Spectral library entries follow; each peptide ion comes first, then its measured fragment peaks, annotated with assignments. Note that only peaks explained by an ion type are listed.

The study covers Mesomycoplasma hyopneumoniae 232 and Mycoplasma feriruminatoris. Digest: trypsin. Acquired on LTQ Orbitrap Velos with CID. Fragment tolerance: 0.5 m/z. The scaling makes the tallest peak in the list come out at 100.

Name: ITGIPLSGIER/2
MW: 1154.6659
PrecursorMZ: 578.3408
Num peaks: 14
187.1 2 a2+
197.1 1 b2-H2O+
215.0 4 b2+
254.1 9 b3-H2O+
272.1 7 b3+
357.2 27 a4+
367.2 1 b4-H2O+
385.2 14 b4+
474.3 2 y4+
771.4 100 y7+
772.4 32 y7+ 13C
941.5 7 y9+
942.6 4 y9+ 13C
1042.6 1 y10+
ID confidence: 99%

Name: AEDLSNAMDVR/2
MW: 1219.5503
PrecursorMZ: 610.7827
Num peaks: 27
201.1 10 b2+
274.2 42 y2+
316.1 36 b3+
389.2 24 y3+
401.2 14 a4+
429.2 12 b4+
453.4 4 y8++
498.3 4 b5-H2O+
501.9 16 y9-H2O++
516.2 11 b5+
520.3 46 y4+
521.3 7 y4+ 13C
575.3 7 y10++
684.3 14 b7-NH3+
701.4 13 b7+
705.4 48 y6+
706.5 13 y6+ 13C
792.4 100 y7+
793.4 25 y7+ 13C
815.4 7 b8-NH3+
832.3 11 b8+
905.5 18 y8+
906.4 6 y8+ 13C
929.3 4 b9-H2O+
1020.6 37 y9+
1021.6 13 y9+ 13C
1046.5 7 b10+
ID confidence: 99%

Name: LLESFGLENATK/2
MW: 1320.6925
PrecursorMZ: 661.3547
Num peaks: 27
199.1 11 a2+
227.1 12 b2+
319.2 4 y3+
356.2 6 b3+
433.2 13 y4+
440.3 6 y8++
443.3 11 b4+
544.2 6 y5-H2O+
548.3 7 y10++
562.3 36 y5+
563.3 6 y5+ 13C
572.3 8 b5-H2O+
590.4 9 b5+
675.4 12 y6+
732.4 100 y7+
733.4 25 y7+ 13C
742.5 6 b7-H2O+
760.5 6 b7+
879.5 38 y8+
880.6 9 y8+ 13C
889.6 5 b8+
966.5 48 y9+
967.5 16 y9+ 13C
1077.5 10 y10-H2O+
1095.5 71 y10+
1096.5 20 y10+ 13C
1175.7 6 b11+
ID confidence: 99%

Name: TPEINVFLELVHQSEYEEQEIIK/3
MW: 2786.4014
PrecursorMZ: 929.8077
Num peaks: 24
328.2 9 b3+
637.4 8 b6-NH3+
760.7 8 b13++
767.1 36 y12++
773.5 10 a7+
869.2 9 b15++
872.9 11 y14++
888.5 49 y7+
889.6 20 y7+ 13C
896.4 45 y22+++
994.4 21 y16++
1015.3 10 b17++
1051.7 17 y8+
1052.6 8 y8+ 13C
1067.8 94 y17++
1117.4 26 y18++
1174.5 100 y19++
1231.0 45 y20++
1267.6 21 y10+
1268.7 18 y10+ 13C
1295.2 19 y21++
1395.7 18 y11+
1532.7 19 y12+
1533.8 13 y12+ 13C
ID confidence: 99%

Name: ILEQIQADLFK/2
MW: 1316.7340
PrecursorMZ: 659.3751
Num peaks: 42
199.1 11 a2+
227.1 13 b2+
294.2 7 y2+
356.3 8 b3+
407.3 11 y3+
417.9 7 y7++
466.4 5 b4-H2O+
484.4 20 b4+
485.4 5 b4+ 13C
522.3 29 y4+
523.4 6 y4+ 13C
546.5 10 y9++
569.4 8 a5+
579.5 3 b5-H2O+
580.5 7 b5-NH3+
593.4 59 y5+
594.4 16 y5+ 13C
597.4 23 b5+
603.1 19 y10++
704.5 18 y6-NH3+
705.5 6 y6-NH3+ 13C
721.4 100 y6+
722.4 27 y6+ 13C
725.5 10 b6+
726.6 4 b6+ 13C
796.5 9 b7+
834.5 57 y7+
835.6 19 y7+ 13C
911.6 6 b8+
945.6 7 y8-NH3+
946.6 4 y8-NH3+ 13C
962.6 44 y8+
963.6 18 y8+ 13C
1024.6 7 b9+
1073.7 6 y9-H2O+
1074.6 7 y9-NH3+
1091.6 74 y9+
1092.7 36 y9+ 13C
1171.7 6 b10+
1172.7 4 b10+ 13C
1204.9 9 y10+
1205.8 4 y10+ 13C
ID confidence: 99%

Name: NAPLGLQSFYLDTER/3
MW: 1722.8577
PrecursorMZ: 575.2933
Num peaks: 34
186.1 6 b2+
317.3 6 y5++
347.8 4 b7++
398.7 13 y6++
405.1 15 y3+
455.8 21 b9-H2O++
472.4 6 y7++
516.0 13 y8++
520.2 60 y4+
521.3 16 y4+ 13C
546.4 15 b10++
603.0 8 b11++
615.4 5 y5-H2O+
633.3 49 y5+
634.3 13 y5+ 13C
665.0 5 y11++
694.4 10 b7+
695.5 4 b7+ 13C
711.0 6 b13++
761.2 79 y13-H2O++
763.4 14 b8-H2O+
764.5 8 b8-H2O+ 13C
770.1 100 y13++
778.4 4 y6-H2O+
781.4 9 b8+
796.4 61 y6+
797.4 15 y6+ 13C
911.5 4 b9-NH3+
928.5 18 b9+
929.6 7 b9+ 13C
943.4 5 y7+
1030.5 6 y8+
1091.5 9 b10+
1092.6 4 b10+ 13C
ID confidence: 99%